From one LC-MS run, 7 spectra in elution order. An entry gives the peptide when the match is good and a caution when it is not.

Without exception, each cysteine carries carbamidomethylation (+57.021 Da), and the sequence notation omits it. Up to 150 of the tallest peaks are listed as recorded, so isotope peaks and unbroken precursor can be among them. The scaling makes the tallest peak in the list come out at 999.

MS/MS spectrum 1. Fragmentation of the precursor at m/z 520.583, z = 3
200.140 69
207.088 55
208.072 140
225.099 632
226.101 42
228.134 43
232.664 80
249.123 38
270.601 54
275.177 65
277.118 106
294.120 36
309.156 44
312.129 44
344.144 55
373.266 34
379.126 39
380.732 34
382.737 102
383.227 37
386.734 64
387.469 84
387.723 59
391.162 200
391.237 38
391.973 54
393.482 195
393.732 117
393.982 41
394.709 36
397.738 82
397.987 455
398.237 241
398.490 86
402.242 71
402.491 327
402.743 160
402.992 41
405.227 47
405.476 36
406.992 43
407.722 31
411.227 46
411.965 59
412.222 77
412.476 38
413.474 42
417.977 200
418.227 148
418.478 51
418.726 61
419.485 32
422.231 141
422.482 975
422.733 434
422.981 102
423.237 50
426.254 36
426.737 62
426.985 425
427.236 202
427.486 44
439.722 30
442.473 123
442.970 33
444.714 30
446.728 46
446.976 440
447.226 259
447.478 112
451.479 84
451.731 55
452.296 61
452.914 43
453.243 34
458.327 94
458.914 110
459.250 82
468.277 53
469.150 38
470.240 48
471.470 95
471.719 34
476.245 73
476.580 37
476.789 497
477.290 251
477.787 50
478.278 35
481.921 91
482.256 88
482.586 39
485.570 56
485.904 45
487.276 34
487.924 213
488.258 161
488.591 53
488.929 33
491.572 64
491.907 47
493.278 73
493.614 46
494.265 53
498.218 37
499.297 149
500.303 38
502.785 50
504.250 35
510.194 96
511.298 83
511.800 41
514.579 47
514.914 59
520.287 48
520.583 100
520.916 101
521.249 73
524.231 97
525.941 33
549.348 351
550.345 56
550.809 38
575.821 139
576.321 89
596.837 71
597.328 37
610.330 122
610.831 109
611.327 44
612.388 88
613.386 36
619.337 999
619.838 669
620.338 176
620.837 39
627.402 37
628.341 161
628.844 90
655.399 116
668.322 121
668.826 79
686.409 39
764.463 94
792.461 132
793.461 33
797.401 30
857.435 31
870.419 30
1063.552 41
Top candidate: SHSES[+79.9663]PSRLPINR
Match confidence: high, 99%
Explained intensity: 33%
Taxon: Homo sapiens
Identified fragments:
207.088: b2-18
225.099: b2
226.101: b2 isotope
294.120: b3-18
312.129: b3
402.242: y3
468.277: y8-17^2
476.789: y8^2
477.290: y8^2 isotope
487.924: p-98^3
488.258: p-98^3 isotope
488.591: p-98^3 2nd isotope
488.929: p-98^3 3rd isotope
491.572: y12^3
491.907: y12^3 isotope
499.297: y4
500.303: y4 isotope
510.194: b5-98
511.298: y9-98^2
511.800: y9-98^2 isotope
514.579: p-18^3
514.914: p-17^3
520.583: p^3
520.916: p^3 isotope
521.249: p^3 2nd isotope
575.821: y10-98^2
576.321: y10-98^2 isotope
612.388: y5
613.386: y5 isotope
619.337: y11-98^2
619.838: y11-98^2 isotope
620.338: y11-98^2 2nd isotope
620.837: y11-98^2 3rd isotope
668.322: y11^2
668.826: y11^2 isotope

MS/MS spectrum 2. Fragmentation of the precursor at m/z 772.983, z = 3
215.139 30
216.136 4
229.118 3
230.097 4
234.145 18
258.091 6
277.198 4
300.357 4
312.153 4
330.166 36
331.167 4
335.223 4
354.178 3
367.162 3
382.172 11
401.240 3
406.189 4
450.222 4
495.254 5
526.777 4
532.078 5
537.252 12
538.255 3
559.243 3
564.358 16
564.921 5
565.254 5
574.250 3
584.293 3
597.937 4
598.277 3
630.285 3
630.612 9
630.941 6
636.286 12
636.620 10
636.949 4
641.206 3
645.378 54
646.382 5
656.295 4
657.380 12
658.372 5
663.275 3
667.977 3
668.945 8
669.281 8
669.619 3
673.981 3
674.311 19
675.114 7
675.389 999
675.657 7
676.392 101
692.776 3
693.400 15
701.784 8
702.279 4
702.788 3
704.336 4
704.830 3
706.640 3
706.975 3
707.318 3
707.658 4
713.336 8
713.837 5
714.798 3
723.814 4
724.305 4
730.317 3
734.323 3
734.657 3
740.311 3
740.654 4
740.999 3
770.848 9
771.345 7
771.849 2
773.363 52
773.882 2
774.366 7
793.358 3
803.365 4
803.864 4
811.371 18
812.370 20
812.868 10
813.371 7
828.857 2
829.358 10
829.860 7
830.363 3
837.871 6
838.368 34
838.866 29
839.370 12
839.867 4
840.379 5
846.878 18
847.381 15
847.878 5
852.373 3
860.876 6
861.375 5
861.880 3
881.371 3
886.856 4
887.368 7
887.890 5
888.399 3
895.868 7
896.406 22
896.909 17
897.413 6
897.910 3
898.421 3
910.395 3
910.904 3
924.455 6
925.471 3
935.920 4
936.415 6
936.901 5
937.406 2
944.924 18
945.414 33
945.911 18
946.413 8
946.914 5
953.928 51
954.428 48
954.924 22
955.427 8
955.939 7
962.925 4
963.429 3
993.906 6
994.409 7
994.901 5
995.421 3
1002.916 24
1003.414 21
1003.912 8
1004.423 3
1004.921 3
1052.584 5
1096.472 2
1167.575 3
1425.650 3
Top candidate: TLDVS[+79.9663]T[+79.9663]DEEDKIHHSSESK
Match confidence: fairly high, 90%
Explained intensity: 13%
Taxon: Homo sapiens
Identified fragments:
215.139: b2
216.136: y2-18
234.145: y2
312.153: b3-18
330.166: b3
331.167: b3 isotope
406.189: y7^2
450.222: y4
526.777: y9^2
537.252: y5
538.255: y5 isotope
584.293: y10^2
656.295: y6-18
674.311: y6
704.336: y12-18^2
713.336: y12^2
713.837: y12^2 isotope
770.848: y13^2
771.345: y13^2 isotope
771.849: y13^2 2nd isotope
793.358: y7-18
811.371: y7
812.370: y14-98^2
812.868: y14-98^2 isotope
813.371: y14-98^2 2nd isotope
895.868: y15-98^2
924.455: y8
1002.916: y17-98^2
1003.414: y17-98^2 isotope
1003.912: y17-98^2 2nd isotope
1167.575: y10

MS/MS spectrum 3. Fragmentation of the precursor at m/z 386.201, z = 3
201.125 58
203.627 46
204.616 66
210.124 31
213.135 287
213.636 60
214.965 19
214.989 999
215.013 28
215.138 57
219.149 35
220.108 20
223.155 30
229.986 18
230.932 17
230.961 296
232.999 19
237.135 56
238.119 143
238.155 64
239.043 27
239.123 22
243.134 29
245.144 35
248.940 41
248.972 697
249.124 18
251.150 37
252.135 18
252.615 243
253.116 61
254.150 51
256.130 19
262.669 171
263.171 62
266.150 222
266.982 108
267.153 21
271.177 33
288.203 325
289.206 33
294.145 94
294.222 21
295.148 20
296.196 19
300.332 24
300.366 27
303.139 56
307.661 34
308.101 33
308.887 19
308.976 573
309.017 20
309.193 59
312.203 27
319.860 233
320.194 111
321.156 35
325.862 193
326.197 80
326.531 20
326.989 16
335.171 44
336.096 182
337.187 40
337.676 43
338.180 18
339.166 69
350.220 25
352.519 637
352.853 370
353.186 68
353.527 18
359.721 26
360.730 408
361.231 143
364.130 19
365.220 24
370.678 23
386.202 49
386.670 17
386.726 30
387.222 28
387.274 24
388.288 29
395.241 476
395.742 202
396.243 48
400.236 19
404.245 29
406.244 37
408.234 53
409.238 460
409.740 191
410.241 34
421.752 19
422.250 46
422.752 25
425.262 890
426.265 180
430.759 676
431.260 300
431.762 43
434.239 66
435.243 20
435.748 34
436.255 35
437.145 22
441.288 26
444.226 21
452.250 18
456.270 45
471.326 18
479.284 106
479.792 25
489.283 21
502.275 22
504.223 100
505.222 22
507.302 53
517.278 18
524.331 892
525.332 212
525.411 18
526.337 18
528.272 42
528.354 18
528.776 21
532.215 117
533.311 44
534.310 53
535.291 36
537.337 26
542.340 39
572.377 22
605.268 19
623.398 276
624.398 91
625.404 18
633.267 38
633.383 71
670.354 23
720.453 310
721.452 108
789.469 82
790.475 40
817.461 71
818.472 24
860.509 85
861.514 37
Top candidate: TPAS[+79.9663]PVVHIR
Match confidence: high, 99%
Explained intensity: 54%
Taxon: Homo sapiens
Identified fragments:
213.135: y3^2
213.636: y3^2 isotope
223.155: internal HI-28
237.135: internal VH
239.043: internal AS[+79.9663]
251.150: internal HI
252.135: b3-18
262.669: y4^2
263.171: y4^2 isotope
271.177: y2-17
288.203: y2
289.206: y2 isotope
296.196: internal PVV
312.203: y5^2
336.096: internal PAS[+79.9663]
339.166: b4-98
350.220: internal VHI
352.519: y9^3
352.853: y9^3 isotope
353.186: y9^3 2nd isotope
360.730: y6^2
361.231: y6^2 isotope
364.130: internal S[+79.9663]PV
386.202: p^3
395.241: y7-98^2
395.742: y7-98^2 isotope
396.243: y7-98^2 2nd isotope
408.234: y3-17
425.262: y3
426.265: y3 isotope
430.759: y8-98^2
431.260: y8-98^2 isotope
431.762: y8-98^2 2nd isotope
437.145: b4
444.226: y7^2
479.284: y9-98^2
507.302: y4-17
524.331: y4
525.332: y4 isotope
526.337: y4 2nd isotope
528.272: y9^2
528.776: y9^2 isotope
532.215: internal PAS[+79.9663]PV
535.291: b6-98
605.268: a6
623.398: y5
624.398: y5 isotope
625.404: y5 2nd isotope
633.267: b6
720.453: y6
721.452: y6 isotope
789.469: y7-98
790.475: y7-98 isotope
860.509: y8-98
861.514: y8-98 isotope

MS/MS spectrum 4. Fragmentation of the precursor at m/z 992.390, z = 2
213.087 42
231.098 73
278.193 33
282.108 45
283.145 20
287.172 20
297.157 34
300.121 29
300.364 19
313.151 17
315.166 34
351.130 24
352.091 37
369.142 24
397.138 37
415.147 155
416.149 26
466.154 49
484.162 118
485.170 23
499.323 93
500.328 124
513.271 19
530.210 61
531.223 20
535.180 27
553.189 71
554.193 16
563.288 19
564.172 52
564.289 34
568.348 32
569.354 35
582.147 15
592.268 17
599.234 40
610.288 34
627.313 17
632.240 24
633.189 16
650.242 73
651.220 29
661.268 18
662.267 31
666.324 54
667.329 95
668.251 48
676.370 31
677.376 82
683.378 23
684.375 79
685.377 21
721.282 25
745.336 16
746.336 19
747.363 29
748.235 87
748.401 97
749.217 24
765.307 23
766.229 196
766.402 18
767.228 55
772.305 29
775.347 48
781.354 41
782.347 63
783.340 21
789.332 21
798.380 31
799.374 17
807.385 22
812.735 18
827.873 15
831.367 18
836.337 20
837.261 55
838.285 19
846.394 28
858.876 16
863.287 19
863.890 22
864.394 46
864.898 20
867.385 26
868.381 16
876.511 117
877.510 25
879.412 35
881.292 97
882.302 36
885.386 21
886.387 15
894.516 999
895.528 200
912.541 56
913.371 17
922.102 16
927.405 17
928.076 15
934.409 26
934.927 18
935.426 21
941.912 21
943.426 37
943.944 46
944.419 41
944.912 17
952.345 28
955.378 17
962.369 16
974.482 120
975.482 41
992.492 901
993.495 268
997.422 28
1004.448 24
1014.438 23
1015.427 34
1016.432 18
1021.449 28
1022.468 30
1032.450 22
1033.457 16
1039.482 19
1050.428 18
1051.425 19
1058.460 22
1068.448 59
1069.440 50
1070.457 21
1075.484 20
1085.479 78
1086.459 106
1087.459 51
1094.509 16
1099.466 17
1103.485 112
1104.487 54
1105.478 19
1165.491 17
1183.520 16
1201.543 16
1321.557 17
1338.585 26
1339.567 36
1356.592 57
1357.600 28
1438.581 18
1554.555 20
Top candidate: LGGSPTNGNSM[+15.9949]APSS[+79.9663]PDSDP
Match confidence: medium, 70%
Also possible: LGGSPTNGNSM[+15.9949]APS[+79.9663]SPDSDP (very low, 20%)
Identified fragments for the leading candidate:
213.087: y2-18
231.098: y2
287.172: a4
297.157: b4-18
300.121: y3-18
313.151: internal PTN
315.166: b4
352.091: internal PSS[+79.9663]
415.147: y4-18
416.149: y4-18 isotope
513.271: b6
530.210: y5
564.172: internal PSS[+79.9663]PD
599.234: y6-98
610.288: b7-17
627.313: b7
666.324: b8-18
766.229: y7-18
767.228: y7-18 isotope
781.354: b9-17
798.380: b9
863.287: y8-18
867.385: b10-18
868.381: b10-18 isotope
881.292: y8
882.302: y8 isotope
952.345: y9
1004.448: a11
1014.438: b11-18
1015.427: b11-17
1016.432: b11-17 isotope
1032.450: b11
1033.457: b11 isotope
1039.482: b12-64
1075.484: a12
1085.479: b12-18
1086.459: b12-17
1087.459: b12-17 isotope
1103.485: b12
1104.487: b12 isotope
1183.520: b13-17
1356.592: b15-98
1357.600: b15-98 isotope
1554.555: y15-18

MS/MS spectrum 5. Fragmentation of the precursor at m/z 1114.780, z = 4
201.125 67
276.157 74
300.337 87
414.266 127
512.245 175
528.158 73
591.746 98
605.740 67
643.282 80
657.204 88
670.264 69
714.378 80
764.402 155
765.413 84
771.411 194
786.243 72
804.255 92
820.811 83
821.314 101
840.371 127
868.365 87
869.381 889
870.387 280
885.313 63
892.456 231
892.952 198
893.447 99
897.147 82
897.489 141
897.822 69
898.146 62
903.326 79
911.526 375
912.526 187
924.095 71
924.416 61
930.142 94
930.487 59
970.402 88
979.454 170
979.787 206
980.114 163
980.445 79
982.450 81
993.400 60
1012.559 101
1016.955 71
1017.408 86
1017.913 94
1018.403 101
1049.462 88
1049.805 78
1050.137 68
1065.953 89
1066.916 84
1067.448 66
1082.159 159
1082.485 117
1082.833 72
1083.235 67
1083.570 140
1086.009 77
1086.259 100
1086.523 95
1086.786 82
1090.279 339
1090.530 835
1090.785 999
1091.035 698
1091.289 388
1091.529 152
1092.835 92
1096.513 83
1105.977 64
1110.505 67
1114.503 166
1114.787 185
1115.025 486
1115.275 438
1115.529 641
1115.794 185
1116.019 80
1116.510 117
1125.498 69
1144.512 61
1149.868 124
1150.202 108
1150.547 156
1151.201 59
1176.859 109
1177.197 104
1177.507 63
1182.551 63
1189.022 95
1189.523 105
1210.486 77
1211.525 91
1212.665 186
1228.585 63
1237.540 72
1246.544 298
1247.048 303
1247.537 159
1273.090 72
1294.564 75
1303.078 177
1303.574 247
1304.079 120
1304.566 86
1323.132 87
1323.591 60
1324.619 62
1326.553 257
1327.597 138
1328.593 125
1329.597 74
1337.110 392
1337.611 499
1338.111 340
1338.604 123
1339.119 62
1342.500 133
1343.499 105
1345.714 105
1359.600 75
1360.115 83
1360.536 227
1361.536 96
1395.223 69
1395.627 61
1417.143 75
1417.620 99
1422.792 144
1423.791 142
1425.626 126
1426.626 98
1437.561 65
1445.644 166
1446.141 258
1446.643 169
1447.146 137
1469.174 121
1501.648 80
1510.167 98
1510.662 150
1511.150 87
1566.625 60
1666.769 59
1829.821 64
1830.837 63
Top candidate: AVRPEVNTVASSDEVCDGDREKEEPPS[+79.9663]PIEATPPQSLLEK
Match confidence: low, 50%
Also possible: AVRPEVNT[+79.9663]VASSDEVCDGDREKEEPPSPIEATPPQSLLEK (very low, 5%); other (low, 45%)
Identified fragments for the leading candidate:
276.157: y2
892.456: y16^2
892.952: y16^2 isotope
893.447: y16^2 2nd isotope
911.526: y8
912.526: y8 isotope
924.095: b25^3
1012.559: y9
1082.159: b29^3
1082.485: b29^3 isotope
1090.279: p-98^4
1090.530: p-98^4 isotope
1090.785: p-98^4 2nd isotope
1091.035: p-98^4 3rd isotope
1110.505: p-17^4
1114.787: p^4
1182.551: b32^3
1212.665: y11
1337.110: b24^2
1337.611: b24^2 isotope
1338.111: b24^2 2nd isotope
1338.604: b24^2 3rd isotope
1422.792: y13
1423.791: y13 isotope
1425.626: b26-17^2
1666.769: y29^2
1829.821: b17
1830.837: b17 isotope

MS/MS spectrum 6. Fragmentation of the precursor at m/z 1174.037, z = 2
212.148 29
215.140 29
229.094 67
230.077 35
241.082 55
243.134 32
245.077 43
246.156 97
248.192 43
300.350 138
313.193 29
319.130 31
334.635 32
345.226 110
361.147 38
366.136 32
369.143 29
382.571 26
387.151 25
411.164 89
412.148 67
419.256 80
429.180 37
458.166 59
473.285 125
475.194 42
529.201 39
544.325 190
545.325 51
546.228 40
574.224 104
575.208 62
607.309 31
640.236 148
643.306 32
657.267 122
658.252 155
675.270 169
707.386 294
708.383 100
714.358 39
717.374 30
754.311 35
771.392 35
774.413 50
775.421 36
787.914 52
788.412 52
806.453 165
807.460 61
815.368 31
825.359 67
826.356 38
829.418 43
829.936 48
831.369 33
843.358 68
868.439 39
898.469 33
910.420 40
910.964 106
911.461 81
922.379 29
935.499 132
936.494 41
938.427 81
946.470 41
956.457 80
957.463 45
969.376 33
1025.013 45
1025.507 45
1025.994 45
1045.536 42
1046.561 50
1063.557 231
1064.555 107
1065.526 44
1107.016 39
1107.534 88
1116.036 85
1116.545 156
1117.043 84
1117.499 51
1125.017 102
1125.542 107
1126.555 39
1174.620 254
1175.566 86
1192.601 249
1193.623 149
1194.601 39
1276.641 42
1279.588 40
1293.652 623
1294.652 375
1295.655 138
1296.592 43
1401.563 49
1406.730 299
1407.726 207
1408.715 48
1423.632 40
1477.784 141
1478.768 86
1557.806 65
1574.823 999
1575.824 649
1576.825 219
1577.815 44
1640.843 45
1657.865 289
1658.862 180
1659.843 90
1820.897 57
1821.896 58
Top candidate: EAGGNYT[+79.9663]PALTEQEVYAQVAR
Match confidence: high, 99%
Explained intensity: 63%
Taxon: Homo sapiens
Identified fragments:
215.140: internal LT
229.094: internal GGN
246.156: y2
345.226: y3
369.143: internal EQE-18
387.151: internal EQE
411.164: b5-18
412.148: b5-17
429.180: b5
473.285: y4
544.325: y5
545.325: y5 isotope
574.224: b6-18
575.208: b6-17
675.270: b7-98
707.386: y6
787.914: y14^2
788.412: y14^2 isotope
806.453: y7
807.460: y7 isotope
843.358: b9-98
910.964: y16-98^2
911.461: y16-98^2 isotope
935.499: y8
956.457: b10-98
957.463: b10-98 isotope
1025.013: y19-98^2
1025.507: y19-98^2 isotope
1063.557: y9
1064.555: y9 isotope
1192.601: y10
1293.652: y11
1294.652: y11 isotope
1295.655: y11 2nd isotope
1406.730: y12
1407.726: y12 isotope
1477.784: y13
1557.806: y14-17
1574.823: y14
1575.824: y14 isotope
1576.825: y14 2nd isotope
1577.815: y14 3rd isotope
1657.865: y15-98
1658.862: y15-98 isotope

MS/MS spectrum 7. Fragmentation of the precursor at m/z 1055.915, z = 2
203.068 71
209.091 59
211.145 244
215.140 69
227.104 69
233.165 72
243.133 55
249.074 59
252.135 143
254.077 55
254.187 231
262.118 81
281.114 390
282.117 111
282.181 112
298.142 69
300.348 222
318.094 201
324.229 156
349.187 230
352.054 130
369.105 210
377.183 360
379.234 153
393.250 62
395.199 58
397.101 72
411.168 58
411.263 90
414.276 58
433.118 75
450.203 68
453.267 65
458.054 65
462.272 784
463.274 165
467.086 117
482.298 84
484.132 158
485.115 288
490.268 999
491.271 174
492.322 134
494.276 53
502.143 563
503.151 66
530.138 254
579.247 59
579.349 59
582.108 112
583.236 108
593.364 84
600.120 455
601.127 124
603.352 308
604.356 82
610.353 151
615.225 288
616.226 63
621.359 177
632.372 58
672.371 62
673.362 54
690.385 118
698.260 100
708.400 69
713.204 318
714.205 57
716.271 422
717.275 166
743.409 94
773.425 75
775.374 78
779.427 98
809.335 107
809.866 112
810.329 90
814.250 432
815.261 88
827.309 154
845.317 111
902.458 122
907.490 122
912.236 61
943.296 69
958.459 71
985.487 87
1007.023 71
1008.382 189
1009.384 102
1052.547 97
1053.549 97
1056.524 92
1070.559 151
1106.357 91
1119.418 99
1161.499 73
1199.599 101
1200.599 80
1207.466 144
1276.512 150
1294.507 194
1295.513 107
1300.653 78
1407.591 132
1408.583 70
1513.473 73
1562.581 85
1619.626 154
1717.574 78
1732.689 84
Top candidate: EPAPLLSAQYETLS[+79.9663]DS[+79.9663]DD
Match confidence: high, 99%
Explained intensity: 38%
Taxon: Homo sapiens
Identified fragments:
209.091: b2-18
227.104: b2
249.074: y2
282.181: internal APL
298.142: b3
318.094: y3-98
324.229: internal PLL
377.183: b4-18
379.234: internal PAPL
395.199: b4
411.263: internal PLLS
433.118: y4-98
450.203: internal SAQY
482.298: internal PLLSA
490.268: b5-18
491.271: b5-18 isotope
492.322: internal PAPLL
600.120: y5-98
601.127: y5-98 isotope
603.352: b6-18
604.356: b6-18 isotope
621.359: b6
690.385: b7-18
708.400: b7
713.204: y6-98
714.205: y6-98 isotope
779.427: b8
814.250: y7-98
815.261: y7-98 isotope
907.490: b9
912.236: y7
943.296: y8-98
1052.547: b10-18
1053.549: b10-17
1070.559: b10
1106.357: y9-98
1199.599: b11
1200.599: b11 isotope
1300.653: b12

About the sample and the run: Sample source (organism): Homo sapiens. Proteolysis: trypsin. Peptides were fragmented with HCD and the spectra were recorded on Q Exactive HF-X.